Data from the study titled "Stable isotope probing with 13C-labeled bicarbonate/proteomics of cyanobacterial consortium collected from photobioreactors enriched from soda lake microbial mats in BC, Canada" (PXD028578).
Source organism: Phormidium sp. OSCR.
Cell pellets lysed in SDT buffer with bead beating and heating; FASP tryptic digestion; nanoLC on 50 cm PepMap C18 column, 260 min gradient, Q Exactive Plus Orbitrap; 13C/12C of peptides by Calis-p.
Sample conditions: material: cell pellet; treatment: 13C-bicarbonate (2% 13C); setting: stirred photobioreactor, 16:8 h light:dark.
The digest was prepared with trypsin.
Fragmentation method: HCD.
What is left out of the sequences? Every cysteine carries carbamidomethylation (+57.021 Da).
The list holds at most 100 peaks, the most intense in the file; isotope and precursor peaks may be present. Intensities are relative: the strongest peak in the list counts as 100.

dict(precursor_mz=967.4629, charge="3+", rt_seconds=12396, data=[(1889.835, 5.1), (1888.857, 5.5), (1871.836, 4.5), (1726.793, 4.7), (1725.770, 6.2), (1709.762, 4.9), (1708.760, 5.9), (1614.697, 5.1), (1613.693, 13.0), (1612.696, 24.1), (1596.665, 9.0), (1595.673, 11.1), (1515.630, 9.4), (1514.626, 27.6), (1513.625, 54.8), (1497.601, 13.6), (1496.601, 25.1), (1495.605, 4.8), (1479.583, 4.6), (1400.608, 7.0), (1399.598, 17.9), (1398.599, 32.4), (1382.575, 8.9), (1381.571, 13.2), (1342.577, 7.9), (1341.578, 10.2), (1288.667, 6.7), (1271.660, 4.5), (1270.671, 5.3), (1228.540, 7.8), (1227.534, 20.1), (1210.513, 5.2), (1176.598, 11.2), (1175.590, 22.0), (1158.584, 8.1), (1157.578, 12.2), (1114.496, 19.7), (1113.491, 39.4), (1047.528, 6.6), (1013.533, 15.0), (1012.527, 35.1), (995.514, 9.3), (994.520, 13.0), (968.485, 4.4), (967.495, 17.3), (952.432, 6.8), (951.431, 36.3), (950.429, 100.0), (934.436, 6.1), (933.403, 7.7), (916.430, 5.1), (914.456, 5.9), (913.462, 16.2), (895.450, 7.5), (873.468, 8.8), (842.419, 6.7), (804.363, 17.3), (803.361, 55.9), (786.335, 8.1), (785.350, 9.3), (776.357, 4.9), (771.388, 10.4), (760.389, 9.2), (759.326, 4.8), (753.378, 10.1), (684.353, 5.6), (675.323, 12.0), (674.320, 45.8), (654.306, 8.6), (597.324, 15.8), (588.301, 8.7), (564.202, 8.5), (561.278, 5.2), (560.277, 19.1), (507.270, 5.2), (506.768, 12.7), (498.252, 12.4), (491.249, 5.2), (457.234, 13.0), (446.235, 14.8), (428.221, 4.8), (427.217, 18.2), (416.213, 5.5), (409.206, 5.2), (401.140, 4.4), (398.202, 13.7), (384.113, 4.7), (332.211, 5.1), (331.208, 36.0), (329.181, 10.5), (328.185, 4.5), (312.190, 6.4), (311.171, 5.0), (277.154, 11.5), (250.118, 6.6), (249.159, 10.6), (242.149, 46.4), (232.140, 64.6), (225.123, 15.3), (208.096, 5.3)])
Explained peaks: y2 at 232.14, y3 at 331.21, y4 at 446.24, y5 at 560.28, y6 at 674.32, y7 at 803.36, y8 at 950.43, y9 at 1113.49, y10 at 1227.53, y11 at 1341.58, y12 at 1398.60, y13 at 1513.63, y14 at 1612.70, y15 at 1725.77, b2 at 242.15, b3 at 329.18, b4 at 416.21, b8 at 842.42, b9 at 913.46, b10 at 1012.53, b11 at 1175.59, b12 at 1288.67, y4-H2O at 428.22, y7-H2O at 785.35, y7-NH3 at 786.34, y8-NH3 at 933.40, y10-NH3 at 1210.51, y12-NH3 at 1381.57, y13-H2O at 1495.61, y13-NH3 at 1496.60, y14-NH3 at 1595.67, y15-NH3 at 1708.76, b2-NH3 at 225.12, b3-H2O at 311.17, b4-H2O at 398.20, b9-H2O at 895.45, b10-H2O at 994.52, b11-H2O at 1157.58, b12-H2O at 1270.67, int(YL-CO) at 249.16, int(YL) at 277.15, int(PLT) at 312.19, int(LVD) at 328.19, int(DGNN) at 401.14, int(PLTD) at 427.22, int(YLVD) at 491.25, int(PLTDA) at 498.25, int(PLTDAV) at 597.32, y3 13C at 332.21, y5 13C at 561.28, y6 13C at 675.32, y7 13C at 804.36, y8 13C at 951.43, y8 13C2 at 952.43, b10 13C at 1013.53, y9 13C at 1114.50, b11-H2O 13C at 1158.58, b11 13C at 1176.60, y10 13C at 1228.54, y11 13C at 1342.58, y12-NH3 13C at 1382.58, y12 13C at 1399.60, y12 13C2 at 1400.61, y13-NH3 13C at 1497.60, y13 13C at 1514.63, y13 13C2 at 1515.63, y14-NH3 13C at 1596.67, y14 13C at 1613.69, y14 13C2 at 1614.70, y15-NH3 13C at 1709.76
ID: LQSSPLTDAVYLVDGNNYFENNDVGR
P(correct): 99%
Competing matches: none found
Calculated mass: 2899.3624 Da | Share of listed intensity explained: 85% | Bond coverage: 20 of 25 | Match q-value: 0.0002 | Measured neutral mass: 2899.367 Da | Residues whose order the peaks leave open: L1-Q2, P5-D8, G25-R26